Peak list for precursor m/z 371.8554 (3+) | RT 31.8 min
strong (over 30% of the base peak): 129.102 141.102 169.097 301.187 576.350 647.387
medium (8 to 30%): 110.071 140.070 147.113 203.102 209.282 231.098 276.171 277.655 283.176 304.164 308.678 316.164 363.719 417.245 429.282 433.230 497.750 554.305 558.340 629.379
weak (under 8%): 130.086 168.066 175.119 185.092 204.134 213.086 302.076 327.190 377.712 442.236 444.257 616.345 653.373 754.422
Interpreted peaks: y1 175.119, y2 304.164, y3 417.245, y4 554.305, y4^2+ 277.655, y5 653.373, y5^2+ 327.190, y6 754.422, y6^2+ 377.712, y7^2+ 442.236, b2 231.098, y7-H2O^2+ 433.230, y8-H2O^2+ 497.750, b2-H2O 213.086, a2 203.102, imm. H 110.071
Call: TEETVHIER - 99%
Mods: none | Formula: C46H76N14O18 | Theoretical neutral mass: 1112.5462 Da | Mass error: -1.6 ppm | Bonds covered: 7 of 8 | Protein match: Pyruvate carboxylase (BSQ49_07335, A0A3Q8CDK1) | Residues: 1004-1012 | Organism: Liquorilactobacillus hordei | Observed mass: 1112.544 Da | Order taken from the database: T1-E2

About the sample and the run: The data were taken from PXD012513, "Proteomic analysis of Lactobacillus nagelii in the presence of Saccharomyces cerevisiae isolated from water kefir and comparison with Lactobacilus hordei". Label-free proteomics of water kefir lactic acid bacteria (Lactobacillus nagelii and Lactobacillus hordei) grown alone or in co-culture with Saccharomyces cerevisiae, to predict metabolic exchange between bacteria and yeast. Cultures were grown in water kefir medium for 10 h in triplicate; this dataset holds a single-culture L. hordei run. Enzyme: trypsin. For these measurements the instrument was Q Exactive HF and fragmentation was done by HCD.